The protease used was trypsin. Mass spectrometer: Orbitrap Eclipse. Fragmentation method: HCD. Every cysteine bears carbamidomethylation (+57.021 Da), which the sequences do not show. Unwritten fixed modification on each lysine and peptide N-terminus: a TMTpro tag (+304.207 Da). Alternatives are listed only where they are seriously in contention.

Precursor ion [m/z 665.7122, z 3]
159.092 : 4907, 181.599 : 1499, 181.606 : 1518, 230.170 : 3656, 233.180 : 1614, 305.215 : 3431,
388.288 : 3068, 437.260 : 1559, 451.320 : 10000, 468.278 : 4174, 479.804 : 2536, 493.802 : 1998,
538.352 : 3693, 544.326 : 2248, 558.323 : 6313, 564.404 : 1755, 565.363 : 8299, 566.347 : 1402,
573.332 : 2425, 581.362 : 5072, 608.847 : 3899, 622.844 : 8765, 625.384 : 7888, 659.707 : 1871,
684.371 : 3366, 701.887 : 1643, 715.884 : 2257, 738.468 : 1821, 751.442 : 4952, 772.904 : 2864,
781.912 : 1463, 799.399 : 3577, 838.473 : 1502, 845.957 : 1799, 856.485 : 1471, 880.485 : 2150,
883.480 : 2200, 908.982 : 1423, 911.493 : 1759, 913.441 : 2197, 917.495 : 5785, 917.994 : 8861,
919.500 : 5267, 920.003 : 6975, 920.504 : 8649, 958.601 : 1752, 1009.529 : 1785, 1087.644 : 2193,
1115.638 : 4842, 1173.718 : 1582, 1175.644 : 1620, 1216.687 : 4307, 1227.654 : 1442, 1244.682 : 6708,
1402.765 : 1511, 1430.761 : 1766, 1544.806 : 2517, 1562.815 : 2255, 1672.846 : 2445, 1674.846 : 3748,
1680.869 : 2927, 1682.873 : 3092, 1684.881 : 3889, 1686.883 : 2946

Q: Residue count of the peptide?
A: The peptide is 11 residues long.

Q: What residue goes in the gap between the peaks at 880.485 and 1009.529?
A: Gap 129.044: glutamate (E), residue mass 129.043.

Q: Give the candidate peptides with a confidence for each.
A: REPVSLEEWNK
Confidence: very strong

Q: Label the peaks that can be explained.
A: imm. W = 159.092, cleaved tag = 305.215, b5++ = 437.260, y1 = 451.320, b6++ = 493.802, b7++ = 558.323, y2 = 565.363, b2-NH3 = 573.332, b8++ = 622.844, parent-H2O+++ = 659.707, b9++ = 715.884, y3 = 751.442, b10++ = 772.904, b5-NH3 = 856.485, y4 = 880.485, y5 = 1009.529, a7 = 1087.644, b7 = 1115.638, a8 = 1216.687, b8-NH3 = 1227.654, b8 = 1244.682, a9 = 1402.765, b9 = 1430.761, b10 = 1544.806

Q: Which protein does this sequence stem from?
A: TBC1 domain family member 15 (Tbc1d15, Q9CXF4), residues 297 to 307.

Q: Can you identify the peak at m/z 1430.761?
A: Identity of m/z 1430.761: b9 - the first 9 residues (REPVSLEEW), charge 1+.

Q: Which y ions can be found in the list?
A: y1, y2, y3, y4 and y5.

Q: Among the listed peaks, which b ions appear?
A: b5, b6, b7, b8, b9 and b10.